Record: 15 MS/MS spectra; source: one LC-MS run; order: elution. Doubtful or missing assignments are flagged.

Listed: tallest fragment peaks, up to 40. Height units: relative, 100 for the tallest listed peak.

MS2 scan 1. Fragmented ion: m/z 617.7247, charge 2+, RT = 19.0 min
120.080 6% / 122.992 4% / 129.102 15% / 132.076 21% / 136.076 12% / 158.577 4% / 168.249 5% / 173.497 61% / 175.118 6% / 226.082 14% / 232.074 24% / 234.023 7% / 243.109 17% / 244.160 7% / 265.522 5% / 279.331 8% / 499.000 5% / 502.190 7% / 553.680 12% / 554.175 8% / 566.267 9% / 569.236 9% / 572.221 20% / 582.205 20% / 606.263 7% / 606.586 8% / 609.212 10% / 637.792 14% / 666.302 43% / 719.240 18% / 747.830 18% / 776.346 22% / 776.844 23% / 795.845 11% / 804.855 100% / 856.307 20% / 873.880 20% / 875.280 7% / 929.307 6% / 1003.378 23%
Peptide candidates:
1. AC(cam)FHC(cam)ETC(cam)K, carrying a sodium ion in place of a proton (+21.982 Da) at an undetermined site 90%
Fragment ions: Imm-F 120.080; y1-H2O 129.102; b2 232.074; y7++ 502.190; y8++ 582.205; p-NH3++ 609.212; y5 719.240; y6 856.307; y7 1003.378

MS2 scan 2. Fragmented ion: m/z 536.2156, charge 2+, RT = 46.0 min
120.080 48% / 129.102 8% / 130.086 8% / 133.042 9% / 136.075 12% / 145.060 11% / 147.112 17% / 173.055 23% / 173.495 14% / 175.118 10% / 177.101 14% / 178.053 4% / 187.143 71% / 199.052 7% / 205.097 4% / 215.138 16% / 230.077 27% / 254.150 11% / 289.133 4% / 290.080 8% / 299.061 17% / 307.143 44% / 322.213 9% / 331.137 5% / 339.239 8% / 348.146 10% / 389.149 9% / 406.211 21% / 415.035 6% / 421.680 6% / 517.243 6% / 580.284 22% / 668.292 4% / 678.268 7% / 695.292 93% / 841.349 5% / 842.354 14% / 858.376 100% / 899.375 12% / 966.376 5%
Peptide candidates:
1. N(deam)GGFC(cam)EVC(cam)K 98%
Fragment ions: Imm-F 120.080; y1-H2O 129.102; y1-NH3 130.086; Imm-C(cam) 133.042; a2 145.060; y1 147.112; b2 173.055; int(GF-CO) 177.101; int(GF) 205.097; b3 230.077; y2-H2O 289.133; int(C(cam)E) 290.080; y2 307.143; y5++ 348.146; int(C(cam)EV) 389.149; y3 406.211; y6++ 421.680; y4-H2O 517.243; y5 695.292; y6 842.354; y7 899.375

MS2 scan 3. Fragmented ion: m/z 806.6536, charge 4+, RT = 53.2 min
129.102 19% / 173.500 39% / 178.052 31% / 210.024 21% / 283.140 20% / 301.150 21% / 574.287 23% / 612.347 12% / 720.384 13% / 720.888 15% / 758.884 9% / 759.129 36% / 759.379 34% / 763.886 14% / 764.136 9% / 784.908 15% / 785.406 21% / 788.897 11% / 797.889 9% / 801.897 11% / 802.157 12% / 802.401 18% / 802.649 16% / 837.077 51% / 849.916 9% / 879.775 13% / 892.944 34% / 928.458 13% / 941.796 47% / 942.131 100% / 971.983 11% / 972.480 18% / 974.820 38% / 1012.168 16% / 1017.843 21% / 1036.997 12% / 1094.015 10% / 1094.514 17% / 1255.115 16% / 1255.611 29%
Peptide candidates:
1. ATQVGEKPPKDESASEESEARLPAQSEPVR selected as M+1 90%
Fragment ions: b3-H2O 283.140; b3 301.150; y11++ 612.347; y13++ 720.384; y13++ 13C 720.888; y14++ 784.908; y14++ 13C 785.406; p-H2O++++ 801.897; y23+++ 837.077; y24+++ 879.775; y16++ 892.944; y17++ 928.458; y26+++ 941.796; y26+++ 13C 942.131; y18++ 971.983; y18++ 13C 972.480; y27+++ 974.820; y20++ 1094.015; y20++ 13C 1094.514; y23++ 1255.115; y23++ 13C 1255.611

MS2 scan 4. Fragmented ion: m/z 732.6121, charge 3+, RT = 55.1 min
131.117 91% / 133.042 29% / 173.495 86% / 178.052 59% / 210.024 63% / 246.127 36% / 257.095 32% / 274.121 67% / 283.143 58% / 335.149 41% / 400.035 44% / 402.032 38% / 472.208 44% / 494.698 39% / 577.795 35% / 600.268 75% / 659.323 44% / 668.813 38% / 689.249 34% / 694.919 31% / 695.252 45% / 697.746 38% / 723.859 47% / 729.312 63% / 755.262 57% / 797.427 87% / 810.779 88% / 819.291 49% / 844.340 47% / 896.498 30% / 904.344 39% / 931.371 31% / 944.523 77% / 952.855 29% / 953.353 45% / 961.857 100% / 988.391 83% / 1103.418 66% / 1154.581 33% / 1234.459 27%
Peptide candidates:
1. LC(cam)N(deam)GIQDC(cam)MDGSDEGAHC(cam)R 99%
Fragment ions: Imm-C(cam) 133.042; a2 246.127; b2 274.121; y2 335.149; y3 472.208; y9++ 494.698; y5 600.268; y18+++ 694.919; y18+++ 13C 695.252; y12++ 697.746; y6 729.312; y13++ 755.262; y14-NH3++ 810.779; y14++ 819.291; y7 844.340; y16++ 904.344; y8 931.371; y17-H2O++ 952.855; y17-NH3++ 953.353; y17++ 961.857; y9 988.391; y10 1103.418; y11 1234.459

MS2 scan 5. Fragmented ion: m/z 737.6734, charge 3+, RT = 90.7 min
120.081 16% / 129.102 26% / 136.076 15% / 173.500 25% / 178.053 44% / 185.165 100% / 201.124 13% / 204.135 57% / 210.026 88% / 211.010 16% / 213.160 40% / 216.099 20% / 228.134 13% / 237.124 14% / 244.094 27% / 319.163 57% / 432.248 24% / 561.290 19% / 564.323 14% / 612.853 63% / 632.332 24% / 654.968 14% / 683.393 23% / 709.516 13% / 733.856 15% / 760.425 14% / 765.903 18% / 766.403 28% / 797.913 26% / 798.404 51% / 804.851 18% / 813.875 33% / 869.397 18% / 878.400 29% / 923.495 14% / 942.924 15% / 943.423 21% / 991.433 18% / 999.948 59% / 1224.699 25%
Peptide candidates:
1. VLNEEC(cam)DQNWYKAELN(deam)GK 99%
Fragment ions: y1-H2O 129.102; Imm-Y 136.076; a2 185.165; y2 204.135; b2 213.160; int(NE-CO) 216.099; int(LN) 228.134; int(NE) 244.094; y3 319.163; y4 432.248; y5 561.290; y6 632.332; y12++ 733.856; y7 760.425; y13-H2O++ 804.851; y13++ 813.875; y14-H2O++ 869.397; y14++ 878.400; y8 923.495; y15++ 942.924; y15++ 13C 943.423; y16-NH3++ 991.433; y16++ 999.948

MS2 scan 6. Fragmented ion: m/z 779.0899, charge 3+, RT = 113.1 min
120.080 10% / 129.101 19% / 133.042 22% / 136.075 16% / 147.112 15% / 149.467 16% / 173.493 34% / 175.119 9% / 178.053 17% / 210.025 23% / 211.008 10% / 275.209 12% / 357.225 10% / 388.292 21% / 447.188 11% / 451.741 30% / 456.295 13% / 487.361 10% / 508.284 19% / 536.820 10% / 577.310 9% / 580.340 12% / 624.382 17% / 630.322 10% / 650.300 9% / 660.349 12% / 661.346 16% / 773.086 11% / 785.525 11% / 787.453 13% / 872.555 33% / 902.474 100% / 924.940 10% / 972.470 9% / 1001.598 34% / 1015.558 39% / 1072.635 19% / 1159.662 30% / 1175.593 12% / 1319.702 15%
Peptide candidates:
1. SLRVPAYDLC(cam)SAESANLVLKK selected as M+1 99%
Fragment ions: y1-H2O 129.101; Imm-C(cam) 133.042; Imm-Y 136.075; y1 147.112; y2 275.209; b3 357.225; y3 388.292; int(PAYD) 447.188; b8++ 451.741; b4 456.295; y4 487.361; b9++ 508.284; y10++ 536.820; y11++ 580.340; b6 624.382; y12++ 660.349; p-NH3+++ 773.086; y7 785.525; b7 787.453; y8 872.555; b8 902.474; y9 1001.598; b9 1015.558; y10 1072.635; y11 1159.662; b10 1175.593; y12 1319.702

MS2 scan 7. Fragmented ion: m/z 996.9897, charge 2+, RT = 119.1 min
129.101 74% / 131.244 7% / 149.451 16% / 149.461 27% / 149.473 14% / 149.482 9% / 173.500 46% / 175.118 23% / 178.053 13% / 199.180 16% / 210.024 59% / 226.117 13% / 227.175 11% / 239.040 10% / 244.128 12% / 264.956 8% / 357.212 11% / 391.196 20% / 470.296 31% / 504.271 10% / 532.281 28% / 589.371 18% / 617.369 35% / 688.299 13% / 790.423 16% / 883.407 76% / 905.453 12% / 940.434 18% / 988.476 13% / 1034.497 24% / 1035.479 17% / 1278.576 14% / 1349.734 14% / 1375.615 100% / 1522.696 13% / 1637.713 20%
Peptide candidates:
1. ILKDFPEDEDTTNWLR selected as M+1 99%
Fragment ions: y1 175.118; a2 199.180; b2 227.175; int(KD) 244.128; int(LKD) 357.212; int(KDF) 391.196; b4 470.296; a5 589.371; b5 617.369; y11++ 688.299; y6 790.423; y14++ 883.407; y7 905.453; y8 1034.497; y10 1278.576; y11 1375.615; y12 1522.696; y13 1637.713

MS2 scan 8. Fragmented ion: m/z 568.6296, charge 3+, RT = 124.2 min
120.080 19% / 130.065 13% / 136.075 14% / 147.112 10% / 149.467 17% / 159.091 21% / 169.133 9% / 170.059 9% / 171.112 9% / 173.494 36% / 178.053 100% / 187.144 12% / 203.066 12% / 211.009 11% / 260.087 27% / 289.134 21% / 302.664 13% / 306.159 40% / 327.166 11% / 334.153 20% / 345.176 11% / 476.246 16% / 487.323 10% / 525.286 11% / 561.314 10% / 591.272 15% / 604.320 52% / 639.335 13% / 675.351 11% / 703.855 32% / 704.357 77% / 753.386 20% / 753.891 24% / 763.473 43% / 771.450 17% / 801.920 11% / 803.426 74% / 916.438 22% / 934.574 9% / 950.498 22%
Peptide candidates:
1. TPVEEVPAAIAPFQGR plus a sodium ion in place of a proton (+21.982 Da), site not determined 40%
Fragment ions: Imm-F 120.080; a2 171.112; y5++ 302.664; y5 604.320; y12++ 639.335; y6 675.351; y13++ 703.855; y14++ 753.386; y14++ 13C 753.891; y15++ 801.920; b9 916.438

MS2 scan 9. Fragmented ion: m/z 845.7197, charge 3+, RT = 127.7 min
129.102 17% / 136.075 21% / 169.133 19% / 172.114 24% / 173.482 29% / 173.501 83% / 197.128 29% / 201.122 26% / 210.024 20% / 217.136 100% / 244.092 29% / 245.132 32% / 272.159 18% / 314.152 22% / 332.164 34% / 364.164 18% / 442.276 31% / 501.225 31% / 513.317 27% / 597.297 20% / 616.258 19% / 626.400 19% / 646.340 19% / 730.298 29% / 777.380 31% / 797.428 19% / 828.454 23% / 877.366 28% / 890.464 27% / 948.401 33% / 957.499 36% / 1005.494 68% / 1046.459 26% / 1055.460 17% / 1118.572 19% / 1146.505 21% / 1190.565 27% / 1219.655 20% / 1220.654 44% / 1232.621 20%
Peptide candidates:
1. MLSLAEQQLVDC(cam)AQAFNN(deam)HGC(cam)K 70%
2. MLSLAEQQLVDC(cam)AQAFN(deam)NHGC(cam)K 20%
These differ only in where the modification sits.
Fragment ions under the best match: y1-H2O 129.102; a2 217.136; b2 245.132; int(SLA) 272.159; b3-H2O 314.152; b3 332.164; y3 364.164; y4 501.225; y5 616.258; y6 730.298; y7 877.366; y8 948.401

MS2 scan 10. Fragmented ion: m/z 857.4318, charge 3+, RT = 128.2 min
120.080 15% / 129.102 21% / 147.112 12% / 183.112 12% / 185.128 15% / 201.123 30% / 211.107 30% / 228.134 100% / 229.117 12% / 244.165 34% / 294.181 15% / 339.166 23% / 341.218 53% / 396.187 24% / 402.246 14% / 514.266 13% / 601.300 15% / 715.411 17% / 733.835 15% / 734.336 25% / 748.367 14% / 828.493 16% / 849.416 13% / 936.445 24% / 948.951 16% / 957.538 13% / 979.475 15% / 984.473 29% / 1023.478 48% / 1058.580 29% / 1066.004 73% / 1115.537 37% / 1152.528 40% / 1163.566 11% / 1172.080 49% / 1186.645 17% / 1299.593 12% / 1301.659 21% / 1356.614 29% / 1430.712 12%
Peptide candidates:
1. VQLVYATNIQEPNVYSEVQEPK plus a sodium ion in place of a proton (+21.982 Da), site not determined 40%
Fragment ions: y1-H2O 129.102; y1 147.112; int(EV-CO) 201.123; b2-NH3 211.107; b2 228.134; int(EV) 229.117; y2 244.165; b3 341.218; y16++ 948.951; y8 979.475; y17++ 984.473; y18++ 1066.004; y19++ 1115.537; y20-NH3++ 1163.566; y20++ 1172.080

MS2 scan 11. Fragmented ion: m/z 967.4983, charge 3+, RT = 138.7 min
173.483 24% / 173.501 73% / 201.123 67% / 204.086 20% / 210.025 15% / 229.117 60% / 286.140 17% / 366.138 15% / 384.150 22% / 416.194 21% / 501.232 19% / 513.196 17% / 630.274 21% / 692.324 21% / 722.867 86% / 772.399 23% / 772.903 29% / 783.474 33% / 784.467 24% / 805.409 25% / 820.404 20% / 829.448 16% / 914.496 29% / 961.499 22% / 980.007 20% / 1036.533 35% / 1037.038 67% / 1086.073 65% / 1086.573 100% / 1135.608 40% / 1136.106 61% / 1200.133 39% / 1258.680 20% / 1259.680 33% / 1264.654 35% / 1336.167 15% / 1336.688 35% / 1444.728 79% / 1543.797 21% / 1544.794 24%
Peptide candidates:
1. VEGSQEVVNMAVIVPKEEGVISVSEDR selected as M+1 90%
Fragment ions: a2 201.123; b2 229.117; b3 286.140; int(VNMA) 416.194; b5 501.232; b6 630.274; y6 692.324; y13++ 722.867; y14++ 772.399; y14++ 13C 772.903; y7 805.409; y9 961.499; y19++ 1036.533; y19++ 13C 1037.038; y20++ 1086.073; y20++ 13C 1086.573; y21++ 1135.608; y21++ 13C 1136.106; y22++ 1200.133; y25++ 1336.167; y13 1444.728; y14 1543.797; y14 13C 1544.794

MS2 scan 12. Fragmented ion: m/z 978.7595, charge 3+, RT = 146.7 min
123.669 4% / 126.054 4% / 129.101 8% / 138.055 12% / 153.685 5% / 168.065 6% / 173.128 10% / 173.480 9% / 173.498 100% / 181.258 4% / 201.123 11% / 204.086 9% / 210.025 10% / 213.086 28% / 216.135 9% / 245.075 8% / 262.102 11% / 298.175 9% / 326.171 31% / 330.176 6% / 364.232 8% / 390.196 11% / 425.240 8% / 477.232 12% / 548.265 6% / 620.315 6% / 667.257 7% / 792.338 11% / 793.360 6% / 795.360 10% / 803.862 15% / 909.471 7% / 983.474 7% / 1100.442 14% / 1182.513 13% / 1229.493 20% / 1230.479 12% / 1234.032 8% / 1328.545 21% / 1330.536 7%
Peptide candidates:
1. APLATGEDDDDEVPDLVENFDEASKNE 90%
Fragment ions: y2-NH3 245.075; y2 262.102; int(EVP) 326.171; int(SKN) 330.176; y3 390.196; int(VPDL) 425.240; y4 477.232; y5 548.265; y7 792.338; y14-NH3++ 795.360; y14++ 803.862; b11 1100.442; y10 1182.513; b12 1229.493; b13 1328.545

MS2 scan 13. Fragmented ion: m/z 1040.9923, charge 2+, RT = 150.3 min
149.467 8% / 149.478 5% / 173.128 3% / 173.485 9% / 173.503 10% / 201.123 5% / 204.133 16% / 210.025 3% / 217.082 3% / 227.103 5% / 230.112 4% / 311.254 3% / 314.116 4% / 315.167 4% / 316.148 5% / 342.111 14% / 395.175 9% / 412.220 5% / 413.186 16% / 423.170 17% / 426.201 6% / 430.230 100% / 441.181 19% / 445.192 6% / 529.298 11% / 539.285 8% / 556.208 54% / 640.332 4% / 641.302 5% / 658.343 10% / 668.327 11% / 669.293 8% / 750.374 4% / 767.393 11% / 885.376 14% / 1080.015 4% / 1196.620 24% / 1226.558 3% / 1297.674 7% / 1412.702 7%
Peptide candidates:
1. C(pyrocam)PTVDIDTPDVNIEVPEGK 70%
Fragment ions: int(TV-CO) 173.128; int(TV) 201.123; y2 204.133; int(DT) 217.082; int(PE) 227.103; a3 314.116; y3-H2O 315.167; y3-NH3 316.148; b3 342.111; y4-H2O 412.220; a4 413.186; b4-H2O 423.170; int(PDVN) 426.201; y4 430.230; b4 441.181; int(DIDT) 445.192; y5 529.298; int(PDVNI) 539.285; b5 556.208; y6-H2O 640.332; a6 641.302; y6 658.343; int(PDVNIE) 668.327; b6 669.293; b8 885.376; y11 1196.620; y12 1297.674; y13 1412.702

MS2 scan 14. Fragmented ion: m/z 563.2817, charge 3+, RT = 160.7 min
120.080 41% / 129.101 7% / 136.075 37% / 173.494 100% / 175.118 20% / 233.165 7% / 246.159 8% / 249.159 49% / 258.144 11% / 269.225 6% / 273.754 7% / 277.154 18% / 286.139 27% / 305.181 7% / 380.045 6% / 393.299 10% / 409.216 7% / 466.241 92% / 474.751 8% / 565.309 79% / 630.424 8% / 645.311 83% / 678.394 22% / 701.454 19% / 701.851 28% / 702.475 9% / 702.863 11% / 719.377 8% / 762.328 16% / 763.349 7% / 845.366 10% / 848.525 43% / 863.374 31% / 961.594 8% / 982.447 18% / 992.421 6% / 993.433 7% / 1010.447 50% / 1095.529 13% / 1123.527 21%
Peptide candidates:
1. DGLLPEDTFIVGYAR, carrying a sodium ion in place of a proton (+21.982 Da) at an undetermined site 90%
Fragment ions: Imm-F 120.080; Imm-Y 136.075; y1 175.118; y2 246.159; a3 258.144; b3 286.139; y3 409.216; y4 466.241; y5 565.309; y11++ 645.311; y6 678.394; y12++ 701.851; b7 762.328; b8-H2O 845.366; b8 863.374; a9 982.447; b9-H2O 992.421; b9-H2O 13C 993.433; b9 1010.447; a10 1095.529; b10 1123.527

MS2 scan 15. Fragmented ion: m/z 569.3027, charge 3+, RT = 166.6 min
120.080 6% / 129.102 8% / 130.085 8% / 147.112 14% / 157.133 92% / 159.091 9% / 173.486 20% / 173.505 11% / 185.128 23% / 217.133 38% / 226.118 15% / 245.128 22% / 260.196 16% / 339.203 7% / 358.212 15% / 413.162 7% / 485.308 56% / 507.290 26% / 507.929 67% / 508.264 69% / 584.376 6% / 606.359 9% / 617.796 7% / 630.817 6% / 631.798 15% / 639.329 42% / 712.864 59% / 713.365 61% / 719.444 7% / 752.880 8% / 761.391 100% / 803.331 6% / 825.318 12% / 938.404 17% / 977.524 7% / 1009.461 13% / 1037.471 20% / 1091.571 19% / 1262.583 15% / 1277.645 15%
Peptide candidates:
1. ALPFWNEEIVPQIK + a sodium ion in place of a proton (+21.982 Da) (site open) 90%
Fragment ions: Imm-F 120.080; y1-H2O 129.102; y1-NH3 130.085; y1 147.112; a2 157.133; Imm-W 159.091; b2 185.128; int(PF-CO) 217.133; int(PQ) 226.118; int(PF) 245.128; y2 260.196; int(PQI) 339.203; int(LPF) 358.212; y4 485.308; y12+++ 507.929; y12+++ 13C 508.264; y5 584.376; y10-NH3++ 630.817; y10++ 639.329; y11++ 712.864; y11++ 13C 713.365; y12-NH3++ 752.880; y12++ 761.391; int(PFWNEE(na)) 825.318; y8 977.524; y9 1091.571; y10 1277.645

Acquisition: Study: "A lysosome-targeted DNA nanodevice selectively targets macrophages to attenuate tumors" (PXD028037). This one is from Mus musculus. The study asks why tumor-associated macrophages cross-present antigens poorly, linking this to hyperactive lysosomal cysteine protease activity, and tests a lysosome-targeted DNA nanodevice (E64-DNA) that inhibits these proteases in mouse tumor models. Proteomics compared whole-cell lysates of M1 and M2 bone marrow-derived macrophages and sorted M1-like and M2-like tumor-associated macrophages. Cells lysed in 4% sodium deoxycholate, reduced with DTT, alkylated with iodoacetamide, trypsin digested overnight, SDC removed by TFA precipitation, desalted on Oasis HLB µElution plate; LC-MS/MS on Orbitrap Fusion Lumos. The proteins underwent trypsin digestion. Instrument: Orbitrap Fusion Lumos, HCD.